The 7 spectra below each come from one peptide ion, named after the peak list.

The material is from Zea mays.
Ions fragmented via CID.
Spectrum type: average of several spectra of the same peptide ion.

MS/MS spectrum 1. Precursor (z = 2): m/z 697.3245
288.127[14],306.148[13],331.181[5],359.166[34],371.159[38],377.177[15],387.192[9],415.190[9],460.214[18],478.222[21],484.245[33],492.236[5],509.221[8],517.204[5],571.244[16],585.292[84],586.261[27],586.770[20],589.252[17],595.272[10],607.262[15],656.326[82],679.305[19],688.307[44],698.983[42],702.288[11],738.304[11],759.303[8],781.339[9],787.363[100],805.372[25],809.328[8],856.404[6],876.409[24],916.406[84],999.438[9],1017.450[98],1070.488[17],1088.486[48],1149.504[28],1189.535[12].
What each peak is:
| m/z | ion |
|---|---|
| 371.159 | y4 |
| 484.245 | y5 |
| 585.292 | y6 |
| 656.326 | y7 |
| 787.363 | y8 |
| 916.406 | y9 |
| 1017.450 | y10 |
| 509.221 | y10++ |
| 1088.486 | y11 |
| 1189.535 | y12 |
| 595.272 | y12++ |
| 377.177 | b4 |
| 478.222 | b5 |
| 607.262 | b6 |
| 738.304 | b7 |
| 809.328 | b8 |
| 999.438 | y10-H2O |
| 1070.488 | y11-H2O |
| 586.261 | y12-H2O++ |
| 288.127 | b3-H2O |
| 359.166 | b4-H2O |
| 460.214 | b5-H2O |
| 589.252 | b6-H2O |
| 1149.504 | b12-H2O |
| 781.339 | a8 |
| 688.307 | p-H2O++ |
| 586.770 | y12-H2O++ 13C |
Proposed sequence: GFTATEMATLSGAH (near certain, 99%)

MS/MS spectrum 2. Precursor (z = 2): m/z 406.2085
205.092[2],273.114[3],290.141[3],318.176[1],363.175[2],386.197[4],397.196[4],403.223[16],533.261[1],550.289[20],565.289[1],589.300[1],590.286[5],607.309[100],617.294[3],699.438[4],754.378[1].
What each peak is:
| m/z | ion |
|---|---|
| 290.141 | y2 |
| 403.223 | y3 |
| 550.289 | y4 |
| 607.309 | y5 |
| 754.378 | y6 |
| 205.092 | b2 |
| 273.114 | y2-NH3 |
| 386.197 | y3-NH3 |
| 533.261 | y4-NH3 |
| 589.300 | y5-H2O |
| 590.286 | y5-NH3 |
| 397.196 | p-H2O++ |
| 318.176 | int GFI |
Proposed sequence: GFGFIDR (near certain, 99%)

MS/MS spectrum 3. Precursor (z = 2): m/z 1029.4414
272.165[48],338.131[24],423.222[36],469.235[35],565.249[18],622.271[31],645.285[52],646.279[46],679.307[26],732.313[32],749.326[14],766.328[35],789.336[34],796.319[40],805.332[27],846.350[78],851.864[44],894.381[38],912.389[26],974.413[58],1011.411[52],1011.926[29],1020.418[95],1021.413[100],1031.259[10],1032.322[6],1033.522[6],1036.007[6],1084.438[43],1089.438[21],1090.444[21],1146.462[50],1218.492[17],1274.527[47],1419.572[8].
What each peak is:
| m/z | ion |
|---|---|
| 272.165 | y2 |
| 645.285 | y7 |
| 732.313 | y8 |
| 789.336 | y9 |
| 846.350 | y10 |
| 974.413 | y12 |
| 1089.438 | y13 |
| 1146.462 | y14 |
| 1274.527 | y16 |
| 851.864 | y22++ |
| 912.389 | b11 |
| 1084.438 | b13 |
| 338.131 | b3-H2O |
| 565.249 | b6-H2O |
| 622.271 | b7-H2O |
| 766.328 | b9-H2O |
| 894.381 | b11-H2O |
| 1020.418 | p-H2O++ |
| 1090.444 | y13 13C |
Proposed sequence: EPELGGGGSGAGDGAGGSGGGSDPR (very likely, 90%)

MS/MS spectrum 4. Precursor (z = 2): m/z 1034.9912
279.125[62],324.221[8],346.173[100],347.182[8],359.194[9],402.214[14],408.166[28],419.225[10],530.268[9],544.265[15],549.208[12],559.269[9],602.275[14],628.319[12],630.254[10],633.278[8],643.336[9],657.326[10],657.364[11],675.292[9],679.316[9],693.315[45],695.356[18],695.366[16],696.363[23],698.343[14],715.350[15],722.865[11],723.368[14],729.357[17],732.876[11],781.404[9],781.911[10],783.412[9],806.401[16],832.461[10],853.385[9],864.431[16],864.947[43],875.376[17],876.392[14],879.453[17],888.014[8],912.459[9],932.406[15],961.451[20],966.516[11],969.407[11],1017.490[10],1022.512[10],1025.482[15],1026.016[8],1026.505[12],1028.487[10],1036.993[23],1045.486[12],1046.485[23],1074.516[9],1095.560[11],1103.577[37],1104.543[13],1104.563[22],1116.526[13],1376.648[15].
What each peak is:
| m/z | ion |
|---|---|
| 346.173 | y3 |
| 693.315 | y6 |
| 806.401 | y7 |
| 602.275 | b7 |
| 715.350 | b8 |
| 875.376 | b9 |
| 932.406 | b10 |
| 1045.486 | b11 |
| 1116.526 | b12 |
| 1376.648 | b14 |
| 675.292 | y6-H2O |
| 1017.490 | a11 |
| 544.265 | int PSYPV |
| 347.182 | y3 13C |
| 876.392 | b9 13C |
Proposed sequence: EASVASGLC[Carbamidomethyl]GIAM[Oxidation]LPSYPVM (very likely, 90%)

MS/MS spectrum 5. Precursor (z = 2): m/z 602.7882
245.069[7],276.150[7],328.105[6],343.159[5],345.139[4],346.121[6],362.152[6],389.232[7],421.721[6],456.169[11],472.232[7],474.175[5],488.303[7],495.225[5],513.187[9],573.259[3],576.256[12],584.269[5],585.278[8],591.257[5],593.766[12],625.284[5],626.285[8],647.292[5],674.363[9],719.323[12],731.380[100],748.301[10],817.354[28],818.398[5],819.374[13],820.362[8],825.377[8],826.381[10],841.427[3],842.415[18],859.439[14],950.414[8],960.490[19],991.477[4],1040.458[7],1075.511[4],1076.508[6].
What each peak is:
| m/z | ion |
|---|---|
| 276.150 | y2 |
| 389.232 | y3 |
| 488.303 | y4 |
| 674.363 | y6 |
| 731.380 | y7 |
| 859.439 | y8 |
| 960.490 | y9 |
| 1075.511 | y10 |
| 245.069 | b2 |
| 346.121 | b3 |
| 474.175 | b4 |
| 841.427 | y8-H2O |
| 842.415 | y8-NH3 |
| 421.721 | y8-NH3++ |
| 472.232 | y9-NH3++ |
| 328.105 | b3-H2O |
| 456.169 | b4-H2O |
| 513.187 | b5-H2O |
| 1040.458 | b10-H2O |
| 593.766 | p-H2O++ |
| 343.159 | int GADV |
| 345.139 | int DTQ |
Proposed sequence: EDTQGADVIEK (near certain, 99%)

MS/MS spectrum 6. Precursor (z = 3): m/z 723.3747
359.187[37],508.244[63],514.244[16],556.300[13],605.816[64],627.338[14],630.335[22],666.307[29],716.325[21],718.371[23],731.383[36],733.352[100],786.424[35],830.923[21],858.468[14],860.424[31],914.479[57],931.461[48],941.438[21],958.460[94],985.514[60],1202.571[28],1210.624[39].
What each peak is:
| m/z | ion |
|---|---|
| 359.187 | y3 |
| 630.335 | y6 |
| 786.424 | y8 |
| 914.479 | y10 |
| 985.514 | y11 |
| 1210.624 | y13 |
| 605.816 | y13++ |
| 718.371 | y15++ |
| 830.923 | y17++ |
| 508.244 | b5 |
| 733.352 | b7 |
| 958.460 | b9 |
| 716.325 | b7-NH3 |
| 941.438 | b9-NH3 |
Proposed sequence: GPQPQPQPQPQAGAGVTAVPDK (very likely, 90%)

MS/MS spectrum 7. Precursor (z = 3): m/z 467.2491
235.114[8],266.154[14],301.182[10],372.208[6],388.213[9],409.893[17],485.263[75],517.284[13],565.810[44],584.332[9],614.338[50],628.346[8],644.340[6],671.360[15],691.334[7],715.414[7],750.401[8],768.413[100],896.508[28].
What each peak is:
| m/z | ion |
|---|---|
| 301.182 | y3 |
| 388.213 | y4 |
| 485.263 | y5 |
| 584.332 | y6 |
| 671.360 | y7 |
| 768.413 | y8 |
| 896.508 | y9 |
| 517.284 | y10++ |
| 565.810 | y11++ |
| 614.338 | y12++ |
| 409.893 | y12+++ |
| 750.401 | y8-H2O |
| 235.114 | int PH |
| 266.154 | int HK |
| 644.340 | int PPHKPS |
Proposed sequence: GDPPHKPSVPSGPK (near certain, 99%)